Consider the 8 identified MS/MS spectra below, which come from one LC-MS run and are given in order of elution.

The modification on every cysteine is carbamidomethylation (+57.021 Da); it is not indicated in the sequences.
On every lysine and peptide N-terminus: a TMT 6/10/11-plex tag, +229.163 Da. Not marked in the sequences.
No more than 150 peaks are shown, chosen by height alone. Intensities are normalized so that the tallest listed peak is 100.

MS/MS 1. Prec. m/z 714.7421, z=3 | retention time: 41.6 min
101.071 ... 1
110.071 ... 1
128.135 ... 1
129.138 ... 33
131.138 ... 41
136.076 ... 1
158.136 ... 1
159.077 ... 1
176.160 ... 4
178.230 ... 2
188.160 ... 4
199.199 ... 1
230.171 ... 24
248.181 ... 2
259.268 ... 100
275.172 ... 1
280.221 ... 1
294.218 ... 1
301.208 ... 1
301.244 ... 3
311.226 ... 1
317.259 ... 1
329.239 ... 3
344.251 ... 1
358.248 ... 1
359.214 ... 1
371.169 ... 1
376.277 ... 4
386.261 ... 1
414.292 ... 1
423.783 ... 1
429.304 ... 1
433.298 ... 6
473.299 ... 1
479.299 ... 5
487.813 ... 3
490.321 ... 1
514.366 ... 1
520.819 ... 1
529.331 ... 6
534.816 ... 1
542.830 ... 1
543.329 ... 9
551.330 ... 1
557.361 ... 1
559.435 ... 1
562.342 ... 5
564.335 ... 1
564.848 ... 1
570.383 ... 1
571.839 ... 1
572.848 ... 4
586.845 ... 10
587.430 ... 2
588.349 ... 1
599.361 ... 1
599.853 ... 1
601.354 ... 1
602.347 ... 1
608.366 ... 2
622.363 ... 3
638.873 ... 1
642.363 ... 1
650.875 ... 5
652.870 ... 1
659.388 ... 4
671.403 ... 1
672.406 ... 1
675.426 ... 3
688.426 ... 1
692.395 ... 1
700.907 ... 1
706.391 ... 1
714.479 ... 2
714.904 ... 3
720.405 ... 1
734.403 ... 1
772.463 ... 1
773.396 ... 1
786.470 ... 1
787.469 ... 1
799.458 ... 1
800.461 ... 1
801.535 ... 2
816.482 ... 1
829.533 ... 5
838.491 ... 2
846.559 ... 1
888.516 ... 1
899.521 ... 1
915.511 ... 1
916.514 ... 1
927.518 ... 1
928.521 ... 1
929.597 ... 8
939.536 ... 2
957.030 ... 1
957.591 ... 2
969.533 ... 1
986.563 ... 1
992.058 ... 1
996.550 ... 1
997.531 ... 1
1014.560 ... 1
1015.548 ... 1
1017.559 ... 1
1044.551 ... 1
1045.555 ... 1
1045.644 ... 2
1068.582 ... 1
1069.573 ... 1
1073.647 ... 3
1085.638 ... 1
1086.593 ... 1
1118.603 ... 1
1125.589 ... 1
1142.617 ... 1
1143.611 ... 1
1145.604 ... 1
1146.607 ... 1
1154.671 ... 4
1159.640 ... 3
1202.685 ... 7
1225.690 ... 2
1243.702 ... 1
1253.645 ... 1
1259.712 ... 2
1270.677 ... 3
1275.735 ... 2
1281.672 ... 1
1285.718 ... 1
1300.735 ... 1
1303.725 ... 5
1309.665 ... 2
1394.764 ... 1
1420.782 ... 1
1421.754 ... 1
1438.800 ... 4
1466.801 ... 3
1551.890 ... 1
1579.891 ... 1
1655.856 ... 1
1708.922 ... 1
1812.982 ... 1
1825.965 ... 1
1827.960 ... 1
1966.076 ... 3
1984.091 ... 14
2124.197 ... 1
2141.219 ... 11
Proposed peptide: VGSKNEETYIEGK isolated at M+1 (0.90)
Assigned peaks:
128.135 reporter
129.138 reporter
131.138 reporter
136.076 Y immonium
230.171 intact tag
301.244 a1
329.239 b1
376.277 y1
386.261 b2
433.298 y2
473.299 b3
562.342 y3
675.426 y4
838.491 y5
939.536 y6
1045.644 a6
1068.582 y7
1073.647 b6
1202.685 b7
1275.735 a8
1285.718 b8-H2O
1303.725 b8
1438.800 a9
1466.801 b9
1551.890 a10
1579.891 b10
1708.922 b11
1812.982 y12
2141.219 p

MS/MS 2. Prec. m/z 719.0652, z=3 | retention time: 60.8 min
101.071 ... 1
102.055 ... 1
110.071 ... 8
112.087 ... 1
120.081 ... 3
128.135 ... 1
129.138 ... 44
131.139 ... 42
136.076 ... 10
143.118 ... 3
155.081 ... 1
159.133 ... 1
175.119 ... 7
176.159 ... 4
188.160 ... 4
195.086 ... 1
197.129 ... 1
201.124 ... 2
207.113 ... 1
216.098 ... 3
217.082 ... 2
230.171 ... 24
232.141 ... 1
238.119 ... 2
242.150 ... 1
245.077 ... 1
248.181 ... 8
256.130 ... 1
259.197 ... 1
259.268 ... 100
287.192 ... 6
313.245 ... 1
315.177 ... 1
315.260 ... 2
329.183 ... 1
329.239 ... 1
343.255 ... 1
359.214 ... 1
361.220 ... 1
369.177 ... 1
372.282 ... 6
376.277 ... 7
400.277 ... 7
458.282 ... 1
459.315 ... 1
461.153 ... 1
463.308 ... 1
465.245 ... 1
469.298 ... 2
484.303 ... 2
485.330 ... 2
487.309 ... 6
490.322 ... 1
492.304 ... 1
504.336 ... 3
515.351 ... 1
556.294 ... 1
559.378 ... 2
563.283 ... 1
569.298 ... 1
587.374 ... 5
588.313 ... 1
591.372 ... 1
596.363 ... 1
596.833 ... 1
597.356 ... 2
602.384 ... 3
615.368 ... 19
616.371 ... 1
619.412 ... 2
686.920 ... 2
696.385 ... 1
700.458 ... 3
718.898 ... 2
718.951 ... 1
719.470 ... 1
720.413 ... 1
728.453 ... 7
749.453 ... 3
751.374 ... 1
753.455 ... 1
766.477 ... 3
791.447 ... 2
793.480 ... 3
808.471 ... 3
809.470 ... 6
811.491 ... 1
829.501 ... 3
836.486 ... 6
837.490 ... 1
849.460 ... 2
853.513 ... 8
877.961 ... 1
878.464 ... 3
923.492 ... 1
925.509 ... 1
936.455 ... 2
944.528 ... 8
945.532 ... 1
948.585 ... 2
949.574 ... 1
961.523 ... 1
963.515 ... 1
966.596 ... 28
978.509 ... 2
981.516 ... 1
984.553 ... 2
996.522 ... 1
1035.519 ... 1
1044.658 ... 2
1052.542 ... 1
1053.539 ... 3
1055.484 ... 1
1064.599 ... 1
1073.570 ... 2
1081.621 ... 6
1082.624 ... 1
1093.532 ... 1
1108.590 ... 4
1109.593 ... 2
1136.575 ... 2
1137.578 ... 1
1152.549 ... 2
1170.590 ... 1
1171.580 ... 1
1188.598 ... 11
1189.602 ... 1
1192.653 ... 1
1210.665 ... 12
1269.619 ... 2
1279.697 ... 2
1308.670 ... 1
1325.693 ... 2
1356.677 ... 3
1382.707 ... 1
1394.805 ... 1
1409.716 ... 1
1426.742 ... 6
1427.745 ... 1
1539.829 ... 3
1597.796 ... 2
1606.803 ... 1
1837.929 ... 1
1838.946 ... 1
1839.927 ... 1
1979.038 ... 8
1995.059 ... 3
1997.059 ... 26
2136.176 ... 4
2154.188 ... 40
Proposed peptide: GISQITDEDISFSKR isolated at M+1 (0.99)
Assigned peaks:
101.071 Q immonium
102.055 E immonium
112.087 R-NH3 immonium
120.081 F immonium
128.135 reporter
129.138 reporter
131.139 reporter
175.119 y1
230.171 intact tag
259.197 a1
287.192 b1
329.183 int ISQ
372.282 a2
400.277 b2
459.315 a3
461.153 int TDED
469.298 b3-H2O
487.309 b3
515.351 y2-NH3
587.374 a4
596.833 y8-H2O++
597.356 b4-H2O
602.384 y3-NH3
615.368 b4
616.371 b4 iso1
619.412 y3
700.458 a5
728.453 b5
749.453 y4-NH3
766.477 y4
811.491 b6-H2O
829.501 b6
836.486 y5-NH3
837.490 y5-NH3 iso1
853.513 y5
877.961 y13++
878.464 y13++ iso1
944.528 b7
945.532 b7 iso1
948.585 y6-H2O
949.574 y6-NH3
966.596 y6
1064.599 y7-NH3
1073.570 b8
1081.621 y7
1082.624 y7 iso1
1170.590 b9-H2O
1171.580 b9-NH3
1188.598 b9
1189.602 b9 iso1
1192.653 y8-H2O
1210.665 y8
1308.670 y9-NH3
1325.693 y9
1409.716 y10-NH3
1426.742 y10
1427.745 y10 iso1
1539.829 y11
2154.188 p

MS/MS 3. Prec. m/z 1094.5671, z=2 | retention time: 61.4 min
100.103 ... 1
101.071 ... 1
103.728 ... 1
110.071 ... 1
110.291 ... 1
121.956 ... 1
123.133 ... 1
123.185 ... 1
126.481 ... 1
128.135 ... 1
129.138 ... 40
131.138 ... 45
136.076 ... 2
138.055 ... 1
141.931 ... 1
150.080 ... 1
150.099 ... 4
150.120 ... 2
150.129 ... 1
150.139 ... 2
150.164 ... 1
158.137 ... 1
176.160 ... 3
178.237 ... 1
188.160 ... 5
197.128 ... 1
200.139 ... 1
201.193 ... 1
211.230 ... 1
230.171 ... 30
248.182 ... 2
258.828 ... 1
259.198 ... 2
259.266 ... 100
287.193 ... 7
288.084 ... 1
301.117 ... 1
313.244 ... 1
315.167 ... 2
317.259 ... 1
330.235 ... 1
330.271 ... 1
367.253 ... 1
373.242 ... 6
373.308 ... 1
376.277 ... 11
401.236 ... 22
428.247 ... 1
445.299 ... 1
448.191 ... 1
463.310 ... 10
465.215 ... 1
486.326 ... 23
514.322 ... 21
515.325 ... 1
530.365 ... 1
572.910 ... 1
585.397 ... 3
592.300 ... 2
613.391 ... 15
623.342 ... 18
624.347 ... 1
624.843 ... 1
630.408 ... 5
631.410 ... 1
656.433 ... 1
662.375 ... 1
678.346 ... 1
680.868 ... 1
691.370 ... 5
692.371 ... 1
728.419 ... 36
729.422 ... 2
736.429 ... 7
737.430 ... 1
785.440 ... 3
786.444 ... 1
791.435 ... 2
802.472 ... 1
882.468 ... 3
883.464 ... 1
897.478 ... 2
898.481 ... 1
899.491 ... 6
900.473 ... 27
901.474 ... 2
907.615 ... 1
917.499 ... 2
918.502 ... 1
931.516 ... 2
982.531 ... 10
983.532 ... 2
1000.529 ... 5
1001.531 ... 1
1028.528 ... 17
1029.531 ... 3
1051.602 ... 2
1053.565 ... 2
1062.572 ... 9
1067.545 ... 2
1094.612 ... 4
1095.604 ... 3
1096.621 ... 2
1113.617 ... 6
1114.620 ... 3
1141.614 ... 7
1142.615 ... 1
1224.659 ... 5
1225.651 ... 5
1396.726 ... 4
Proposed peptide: GNIVDGDQIM(ox)YICSK isolated at M+1 (0.99)
Assigned peaks:
101.071 Q immonium
128.135 reporter
129.138 reporter
131.138 reporter
136.076 Y immonium
230.171 intact tag
259.198 a1
287.193 b1
288.084 int DGD
301.117 int GDQ
373.242 a2
376.277 y1
401.236 b2
445.299 y2-H2O
463.310 y2
486.326 a3
514.322 b3
515.325 b3 iso1
585.397 a4
613.391 b4
623.342 y3
624.347 y3 iso1
728.419 b5
729.422 b5 iso1
736.429 y4
737.430 y4 iso1
785.440 b6
786.444 b6 iso1
899.491 y5
900.473 b7
901.474 b7 iso1
982.531 y6-CH4SO
983.532 y6-CH4SO iso1
1000.529 a8
1001.531 a8 iso1
1028.528 b8
1029.531 b8 iso1
1113.617 a9
1114.620 a9 iso1
1141.614 b9
1142.615 b9 iso1

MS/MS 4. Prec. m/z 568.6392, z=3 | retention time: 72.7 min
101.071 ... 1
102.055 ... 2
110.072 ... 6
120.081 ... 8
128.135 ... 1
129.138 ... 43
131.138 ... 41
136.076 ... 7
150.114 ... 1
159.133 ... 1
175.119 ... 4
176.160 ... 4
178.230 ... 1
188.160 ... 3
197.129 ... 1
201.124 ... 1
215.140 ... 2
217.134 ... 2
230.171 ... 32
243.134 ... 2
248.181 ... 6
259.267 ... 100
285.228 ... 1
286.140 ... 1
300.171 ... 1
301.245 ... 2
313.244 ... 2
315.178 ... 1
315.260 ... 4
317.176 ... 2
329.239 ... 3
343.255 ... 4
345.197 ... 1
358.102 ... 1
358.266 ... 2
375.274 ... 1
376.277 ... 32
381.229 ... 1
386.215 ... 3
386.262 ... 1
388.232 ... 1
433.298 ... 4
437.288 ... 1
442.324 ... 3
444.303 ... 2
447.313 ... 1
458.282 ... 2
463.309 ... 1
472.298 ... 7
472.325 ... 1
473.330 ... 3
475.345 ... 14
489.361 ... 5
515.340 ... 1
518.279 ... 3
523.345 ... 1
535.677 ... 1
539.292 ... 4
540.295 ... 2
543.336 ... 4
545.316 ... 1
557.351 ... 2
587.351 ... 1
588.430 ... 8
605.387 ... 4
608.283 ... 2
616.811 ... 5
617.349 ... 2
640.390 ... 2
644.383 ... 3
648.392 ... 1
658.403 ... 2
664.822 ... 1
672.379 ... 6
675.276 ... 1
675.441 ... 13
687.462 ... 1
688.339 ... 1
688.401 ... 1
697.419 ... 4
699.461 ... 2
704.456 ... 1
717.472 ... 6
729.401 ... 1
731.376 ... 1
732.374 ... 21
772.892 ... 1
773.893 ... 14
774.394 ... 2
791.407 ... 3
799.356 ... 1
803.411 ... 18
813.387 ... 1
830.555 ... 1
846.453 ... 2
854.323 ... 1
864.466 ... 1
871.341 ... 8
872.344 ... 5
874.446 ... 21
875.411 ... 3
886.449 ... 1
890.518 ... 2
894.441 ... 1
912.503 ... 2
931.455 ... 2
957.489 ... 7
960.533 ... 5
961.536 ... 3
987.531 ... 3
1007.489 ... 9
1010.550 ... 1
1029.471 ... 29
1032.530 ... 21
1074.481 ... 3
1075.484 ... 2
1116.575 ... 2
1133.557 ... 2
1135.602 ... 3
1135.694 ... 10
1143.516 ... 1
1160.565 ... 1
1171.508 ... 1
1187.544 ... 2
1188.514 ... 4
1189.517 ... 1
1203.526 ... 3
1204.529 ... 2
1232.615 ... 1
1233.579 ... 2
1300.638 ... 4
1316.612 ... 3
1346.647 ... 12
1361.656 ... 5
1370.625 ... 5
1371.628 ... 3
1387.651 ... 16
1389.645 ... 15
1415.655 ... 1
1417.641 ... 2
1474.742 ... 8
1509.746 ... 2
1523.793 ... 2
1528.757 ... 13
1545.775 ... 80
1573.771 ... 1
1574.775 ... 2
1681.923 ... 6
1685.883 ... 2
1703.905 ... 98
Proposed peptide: LEAEGYDWIK with a sodium ion in place of a proton (+21.982 Da) (unlocalised) (0.90)
Assigned peaks:
102.055 E immonium
128.135 reporter
129.138 reporter
131.138 reporter
136.076 Y immonium
230.171 intact tag
315.260 a1
343.255 b1
358.102 int GYD(na)
358.266 y1-H2O
376.277 y1
444.303 a2
472.298 b2
489.361 y2
515.340 a3
543.336 b3
616.811 y8++
644.383 a4
672.379 b4
675.441 y3
729.401 b5
874.446 b6-H2O
1029.471 b7
1032.530 y6
1232.615 y8
1361.656 y9
1703.905 p

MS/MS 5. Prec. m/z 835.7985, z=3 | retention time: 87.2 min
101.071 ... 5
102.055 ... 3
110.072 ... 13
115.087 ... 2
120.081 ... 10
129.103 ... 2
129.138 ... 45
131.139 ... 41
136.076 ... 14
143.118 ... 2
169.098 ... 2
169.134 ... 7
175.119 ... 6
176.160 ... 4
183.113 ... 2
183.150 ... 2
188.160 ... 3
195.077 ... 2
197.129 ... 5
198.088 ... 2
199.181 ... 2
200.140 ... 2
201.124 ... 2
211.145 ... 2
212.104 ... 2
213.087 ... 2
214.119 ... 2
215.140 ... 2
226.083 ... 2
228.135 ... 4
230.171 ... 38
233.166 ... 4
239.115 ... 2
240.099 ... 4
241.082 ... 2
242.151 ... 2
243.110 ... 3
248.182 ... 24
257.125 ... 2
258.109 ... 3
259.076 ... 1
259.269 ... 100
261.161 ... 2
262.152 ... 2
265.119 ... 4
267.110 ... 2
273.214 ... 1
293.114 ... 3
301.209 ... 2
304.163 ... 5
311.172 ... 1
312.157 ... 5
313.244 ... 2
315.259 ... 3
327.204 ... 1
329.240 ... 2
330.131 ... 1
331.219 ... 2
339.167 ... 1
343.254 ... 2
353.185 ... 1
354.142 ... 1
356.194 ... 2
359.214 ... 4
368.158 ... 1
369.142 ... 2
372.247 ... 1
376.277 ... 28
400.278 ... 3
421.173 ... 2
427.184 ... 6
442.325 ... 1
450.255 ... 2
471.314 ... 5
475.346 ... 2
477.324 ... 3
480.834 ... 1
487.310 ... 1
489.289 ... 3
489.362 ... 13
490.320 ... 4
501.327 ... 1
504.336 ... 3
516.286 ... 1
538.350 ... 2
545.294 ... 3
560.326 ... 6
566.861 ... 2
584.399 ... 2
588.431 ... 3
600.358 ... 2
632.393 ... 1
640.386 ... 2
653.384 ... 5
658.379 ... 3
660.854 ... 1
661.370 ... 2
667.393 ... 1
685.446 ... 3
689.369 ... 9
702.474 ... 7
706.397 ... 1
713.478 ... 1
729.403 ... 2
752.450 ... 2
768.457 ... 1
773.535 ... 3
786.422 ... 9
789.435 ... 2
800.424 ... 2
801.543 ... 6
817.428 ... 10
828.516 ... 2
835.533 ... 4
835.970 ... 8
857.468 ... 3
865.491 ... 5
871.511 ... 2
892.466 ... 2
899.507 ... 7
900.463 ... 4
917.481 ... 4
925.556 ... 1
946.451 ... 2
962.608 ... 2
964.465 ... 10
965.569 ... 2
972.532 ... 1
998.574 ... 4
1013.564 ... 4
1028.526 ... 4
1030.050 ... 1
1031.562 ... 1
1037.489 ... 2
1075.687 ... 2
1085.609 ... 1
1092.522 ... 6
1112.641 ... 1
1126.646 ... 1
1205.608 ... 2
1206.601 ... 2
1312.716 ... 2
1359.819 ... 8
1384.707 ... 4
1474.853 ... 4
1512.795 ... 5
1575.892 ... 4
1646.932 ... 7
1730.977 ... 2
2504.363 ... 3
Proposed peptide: TGTAEQM(ox)QIQQEIVNVLK isolated at M+1 (0.98)
Assigned peaks:
101.071 Q immonium
102.055 E immonium
129.138 reporter
131.139 reporter
230.171 intact tag
327.204 int IVN
331.219 b1
376.277 y1
489.289 b3
489.362 y2
560.326 b4
588.431 y3
661.370 a5
685.446 y4-NH3
689.369 b5
702.474 y4
789.435 a6
801.543 y5
817.428 b6
899.507 y13-H2O++
900.463 b7-CH4SO
946.451 b7-H2O
964.465 b7
1028.526 b8-CH4SO
1092.522 b8
1205.608 b9

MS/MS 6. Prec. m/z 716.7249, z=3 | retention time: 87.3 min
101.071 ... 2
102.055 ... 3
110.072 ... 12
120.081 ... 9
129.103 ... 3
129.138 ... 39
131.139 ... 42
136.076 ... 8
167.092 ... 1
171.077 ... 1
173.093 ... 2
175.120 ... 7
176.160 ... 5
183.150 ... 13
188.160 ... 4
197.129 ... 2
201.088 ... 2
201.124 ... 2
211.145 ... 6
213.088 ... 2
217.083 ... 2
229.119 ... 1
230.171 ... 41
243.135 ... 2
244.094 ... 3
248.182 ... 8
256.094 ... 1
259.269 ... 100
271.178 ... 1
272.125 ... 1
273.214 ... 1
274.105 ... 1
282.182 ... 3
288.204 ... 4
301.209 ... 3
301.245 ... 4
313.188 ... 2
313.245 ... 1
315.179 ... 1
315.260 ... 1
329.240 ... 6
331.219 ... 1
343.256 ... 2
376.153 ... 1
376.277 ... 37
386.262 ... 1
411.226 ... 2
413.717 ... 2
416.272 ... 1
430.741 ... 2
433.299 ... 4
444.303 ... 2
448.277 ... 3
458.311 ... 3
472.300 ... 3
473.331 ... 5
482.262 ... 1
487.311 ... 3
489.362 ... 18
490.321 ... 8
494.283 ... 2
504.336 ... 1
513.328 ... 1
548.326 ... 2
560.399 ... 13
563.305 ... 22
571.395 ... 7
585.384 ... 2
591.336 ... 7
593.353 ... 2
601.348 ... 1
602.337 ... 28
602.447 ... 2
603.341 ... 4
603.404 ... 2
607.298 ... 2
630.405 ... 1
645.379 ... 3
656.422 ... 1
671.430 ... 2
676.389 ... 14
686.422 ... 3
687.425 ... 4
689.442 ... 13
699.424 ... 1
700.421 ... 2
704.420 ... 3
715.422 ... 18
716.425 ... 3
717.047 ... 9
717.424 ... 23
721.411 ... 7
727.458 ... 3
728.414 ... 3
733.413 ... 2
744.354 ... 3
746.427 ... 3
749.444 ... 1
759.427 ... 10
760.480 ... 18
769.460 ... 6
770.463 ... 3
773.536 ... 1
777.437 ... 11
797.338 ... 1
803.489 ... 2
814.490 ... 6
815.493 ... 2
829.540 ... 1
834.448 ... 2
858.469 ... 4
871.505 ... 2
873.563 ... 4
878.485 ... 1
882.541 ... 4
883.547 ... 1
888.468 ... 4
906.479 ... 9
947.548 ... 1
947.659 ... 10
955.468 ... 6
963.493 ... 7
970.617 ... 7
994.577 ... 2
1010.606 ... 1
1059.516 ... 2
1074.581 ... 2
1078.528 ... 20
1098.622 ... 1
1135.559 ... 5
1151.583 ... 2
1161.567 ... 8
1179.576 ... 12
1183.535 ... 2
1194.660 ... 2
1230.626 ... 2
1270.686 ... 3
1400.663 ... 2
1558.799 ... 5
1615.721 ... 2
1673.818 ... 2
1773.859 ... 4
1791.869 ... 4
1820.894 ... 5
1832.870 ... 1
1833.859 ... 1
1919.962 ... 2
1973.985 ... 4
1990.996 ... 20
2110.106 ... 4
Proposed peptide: VSADLVGSDQLM(ox)DLAVLR isolated at M+1 (0.90)
Assigned peaks:
101.071 Q immonium
129.138 reporter
131.139 reporter
175.120 y1
230.171 intact tag
271.178 y2-NH3
288.204 y2
301.245 a1
329.240 b1
416.272 b2
458.311 y4
487.311 b3
571.395 y5
602.337 b4
603.341 b4 iso1
686.422 y6
687.425 y6 iso1
769.460 y7-CH4SO
770.463 y7-CH4SO iso1
814.490 b6
815.493 b6 iso1
871.505 b7
882.541 y8-CH4SO
883.547 y8-CH4SO iso1
1010.606 y9-CH4SO

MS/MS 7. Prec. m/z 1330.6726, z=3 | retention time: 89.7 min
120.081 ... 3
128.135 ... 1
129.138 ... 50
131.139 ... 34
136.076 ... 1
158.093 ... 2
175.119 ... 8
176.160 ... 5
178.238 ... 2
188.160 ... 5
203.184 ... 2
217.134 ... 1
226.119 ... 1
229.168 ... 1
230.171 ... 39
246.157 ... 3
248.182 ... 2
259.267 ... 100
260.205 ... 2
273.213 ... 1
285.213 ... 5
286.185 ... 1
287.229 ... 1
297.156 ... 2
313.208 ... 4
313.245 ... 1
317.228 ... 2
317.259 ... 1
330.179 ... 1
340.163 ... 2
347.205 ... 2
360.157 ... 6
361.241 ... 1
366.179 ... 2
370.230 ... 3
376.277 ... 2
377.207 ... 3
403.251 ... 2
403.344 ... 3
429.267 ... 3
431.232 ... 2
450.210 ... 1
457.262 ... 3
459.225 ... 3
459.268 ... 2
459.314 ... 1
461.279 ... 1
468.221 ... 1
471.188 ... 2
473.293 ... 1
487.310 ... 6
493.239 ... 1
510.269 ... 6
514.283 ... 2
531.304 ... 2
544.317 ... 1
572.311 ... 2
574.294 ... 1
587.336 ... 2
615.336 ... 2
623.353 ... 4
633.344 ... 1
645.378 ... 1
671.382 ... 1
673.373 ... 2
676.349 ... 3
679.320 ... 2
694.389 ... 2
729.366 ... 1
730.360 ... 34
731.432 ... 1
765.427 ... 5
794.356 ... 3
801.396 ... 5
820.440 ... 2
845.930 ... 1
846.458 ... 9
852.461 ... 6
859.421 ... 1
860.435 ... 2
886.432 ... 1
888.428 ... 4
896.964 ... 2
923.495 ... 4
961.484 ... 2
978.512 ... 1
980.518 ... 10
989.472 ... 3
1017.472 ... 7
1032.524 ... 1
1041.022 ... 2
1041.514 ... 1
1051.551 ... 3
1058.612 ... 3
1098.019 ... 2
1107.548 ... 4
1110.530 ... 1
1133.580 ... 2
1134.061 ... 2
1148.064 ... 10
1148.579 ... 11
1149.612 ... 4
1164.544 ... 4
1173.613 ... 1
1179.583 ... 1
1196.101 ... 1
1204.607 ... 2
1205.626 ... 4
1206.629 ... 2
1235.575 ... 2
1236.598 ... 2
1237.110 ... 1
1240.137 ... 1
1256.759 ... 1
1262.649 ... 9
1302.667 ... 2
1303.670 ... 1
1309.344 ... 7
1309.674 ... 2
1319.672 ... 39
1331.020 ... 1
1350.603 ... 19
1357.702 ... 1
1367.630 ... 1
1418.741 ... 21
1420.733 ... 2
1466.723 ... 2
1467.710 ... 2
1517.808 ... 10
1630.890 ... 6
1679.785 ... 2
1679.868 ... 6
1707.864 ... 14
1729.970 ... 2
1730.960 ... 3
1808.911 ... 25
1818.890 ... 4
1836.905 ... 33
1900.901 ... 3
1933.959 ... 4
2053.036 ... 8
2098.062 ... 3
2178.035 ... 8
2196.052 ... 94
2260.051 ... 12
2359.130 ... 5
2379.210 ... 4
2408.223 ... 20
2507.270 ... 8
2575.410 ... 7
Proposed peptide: M(ox)GSGTDASEFADKEPFDVLVVGGGPAGASAAIYTAR isolated at M+1 (0.99)
Assigned peaks:
120.081 F immonium
128.135 reporter
129.138 reporter
131.139 reporter
136.076 Y immonium
158.093 y1-NH3
175.119 y1
226.119 int GPA
230.171 intact tag
246.157 y2
297.156 int PAGA
330.179 y3-NH3
347.205 y3
360.157 int PFD
370.230 b2-CH4SO
377.207 b1
457.262 b3-CH4SO
459.225 int PFDV
493.239 y4-NH3
510.269 y4
514.283 b4-CH4SO
572.311 int PFDVL
615.336 b5-CH4SO
623.353 y5
671.382 int PFDVLV
673.373 int ADKE
694.389 y6
730.360 b6-CH4SO
731.432 int KEPF
765.427 y7
794.356 b6
801.396 b7-CH4SO
852.461 y8
886.432 b13++
888.428 b8-CH4SO
923.495 y9
980.518 y10
1017.472 b9-CH4SO
1051.551 y11
1164.544 b10-CH4SO
1205.626 y13
1206.629 y13 iso1
1235.575 b11-CH4SO
1236.598 b19++
1237.110 b19++ iso1
1262.649 y14
1319.672 y15
1350.603 b12-CH4SO
1418.741 y16
1517.808 y17
1630.890 y18
1707.864 b13-CH4SO
1729.970 y19
1730.960 y19 iso1
1836.905 b14-CH4SO
1900.901 b14
1933.959 b15-CH4SO
2196.052 b17-CH4SO
2260.051 b17
2359.130 b18
2507.270 b20-CH4SO
2575.410 y24

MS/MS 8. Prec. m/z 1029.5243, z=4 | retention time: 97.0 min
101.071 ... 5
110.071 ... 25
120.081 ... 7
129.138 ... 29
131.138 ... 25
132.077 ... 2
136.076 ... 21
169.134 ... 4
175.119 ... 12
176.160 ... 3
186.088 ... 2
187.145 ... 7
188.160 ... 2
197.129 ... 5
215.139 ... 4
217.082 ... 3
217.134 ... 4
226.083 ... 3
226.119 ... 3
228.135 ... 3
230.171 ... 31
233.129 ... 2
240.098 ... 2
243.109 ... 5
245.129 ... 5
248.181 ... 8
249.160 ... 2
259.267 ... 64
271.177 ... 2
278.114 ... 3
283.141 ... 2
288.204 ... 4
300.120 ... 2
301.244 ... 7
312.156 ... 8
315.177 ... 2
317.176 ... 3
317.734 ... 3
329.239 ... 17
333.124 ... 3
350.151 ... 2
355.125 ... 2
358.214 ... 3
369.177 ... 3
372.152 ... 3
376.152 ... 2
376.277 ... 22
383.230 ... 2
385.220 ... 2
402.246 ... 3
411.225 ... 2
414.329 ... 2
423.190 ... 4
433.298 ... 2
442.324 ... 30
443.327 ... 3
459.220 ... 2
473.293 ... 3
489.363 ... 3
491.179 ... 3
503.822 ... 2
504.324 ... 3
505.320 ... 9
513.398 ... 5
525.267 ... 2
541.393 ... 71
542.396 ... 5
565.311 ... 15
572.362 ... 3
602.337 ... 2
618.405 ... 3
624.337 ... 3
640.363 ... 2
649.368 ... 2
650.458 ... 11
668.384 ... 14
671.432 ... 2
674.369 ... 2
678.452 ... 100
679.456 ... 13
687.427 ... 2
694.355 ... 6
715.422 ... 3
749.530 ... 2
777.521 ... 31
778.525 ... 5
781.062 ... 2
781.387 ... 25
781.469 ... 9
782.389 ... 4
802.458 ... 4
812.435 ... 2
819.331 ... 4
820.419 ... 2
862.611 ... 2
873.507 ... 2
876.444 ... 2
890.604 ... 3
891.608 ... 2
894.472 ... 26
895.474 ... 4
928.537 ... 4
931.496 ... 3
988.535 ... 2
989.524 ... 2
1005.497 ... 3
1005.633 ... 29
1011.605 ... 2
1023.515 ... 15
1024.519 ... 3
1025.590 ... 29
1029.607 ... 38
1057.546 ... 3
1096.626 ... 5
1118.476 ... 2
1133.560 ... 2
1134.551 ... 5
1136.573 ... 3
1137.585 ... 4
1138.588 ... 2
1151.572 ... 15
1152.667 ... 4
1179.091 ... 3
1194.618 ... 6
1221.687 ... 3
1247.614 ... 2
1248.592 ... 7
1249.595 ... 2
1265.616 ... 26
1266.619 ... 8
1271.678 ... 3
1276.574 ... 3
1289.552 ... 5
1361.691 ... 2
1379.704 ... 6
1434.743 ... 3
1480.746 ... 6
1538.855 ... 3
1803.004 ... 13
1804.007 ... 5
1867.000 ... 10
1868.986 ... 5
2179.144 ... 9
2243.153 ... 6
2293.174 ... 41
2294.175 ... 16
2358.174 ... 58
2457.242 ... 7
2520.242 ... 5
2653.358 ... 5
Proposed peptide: VIVHVIDM(ox)SGLEGRDPYDDYLTINQELSEYNLR isolated at M+3 (0.95); or VIVHVIDM(ox)SGLEGRDPYDDYLTIN(deam)QELSEYNLR isolated at M+2 (0.05)
Either deamidation, or the instrument picked a heavier isotope.
Assigned peaks for the leading candidate:
101.071 Q immonium
110.071 H immonium
129.138 reporter
131.138 reporter
136.076 Y immonium
175.119 y1
187.145 int LT-CO
197.129 int LT-H2O
215.139 int LT
217.082 int SE
228.135 int IN
230.171 intact tag
243.109 int NQ
271.177 y2-NH3
278.114 int YN
288.204 y2
301.244 a1
329.239 b1
372.152 int NQE
376.152 int IDM(ox)
385.220 y3-NH3
402.246 y3
414.329 a2
442.324 b2
443.327 b2 iso1
491.179 int DPYD
513.398 a3
541.393 b3
542.396 b3 iso1
565.311 y4
650.458 a4
678.452 b4
679.456 b4 iso1
694.355 y5
749.530 a5
777.521 b5
778.525 b5 iso1
781.387 y6
782.389 y6 iso1
862.611 a6
890.604 b6
891.608 b6 iso1
894.472 y7
895.474 y7 iso1
1005.497 y8-H2O
1005.633 b7
1023.515 y8
1024.519 y8 iso1
1133.560 y9-H2O
1134.551 y9-NH3
1151.572 y9
1152.667 b8
1179.091 b19++
1221.687 b9-H2O
1247.614 y10-H2O
1248.592 y10-NH3
1249.595 y10-NH3 iso1
1265.616 y10
1266.619 y10 iso1
1538.855 b12
1803.004 b15-CH4SO
1804.007 b15-CH4SO iso1
1867.000 b15
2293.174 b19-CH4SO
2294.175 b19-CH4SO iso1
2520.242 b20

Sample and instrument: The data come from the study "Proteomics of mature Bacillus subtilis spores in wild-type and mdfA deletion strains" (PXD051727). The biological source of the sample is Bacillus subtilis PY79. Experimental condition: strain: PY79; material: mature spores; extract: high pH reversed-phase peptide fraction; fraction: 4. Cleaved with trypsin. The mass spectrometer was Orbitrap Fusion.